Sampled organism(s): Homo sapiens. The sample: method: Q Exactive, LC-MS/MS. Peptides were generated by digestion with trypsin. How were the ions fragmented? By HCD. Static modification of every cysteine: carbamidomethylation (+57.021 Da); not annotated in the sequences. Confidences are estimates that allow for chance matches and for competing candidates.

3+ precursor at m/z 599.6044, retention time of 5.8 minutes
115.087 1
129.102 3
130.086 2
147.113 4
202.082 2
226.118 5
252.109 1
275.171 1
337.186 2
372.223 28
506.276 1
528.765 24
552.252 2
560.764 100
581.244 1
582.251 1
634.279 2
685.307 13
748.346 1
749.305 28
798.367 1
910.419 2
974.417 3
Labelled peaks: 147.113 y1 +K, 798.367 y14^2+, 202.082 b2 +SN, 129.102 y1-H2O, 130.086 y1-NH3
Top candidate: SNTSEQDQAGTEM(+15.99)RVK
ID confidence: uncertain, 60%
Precursor neutral mass: 1795.791 Da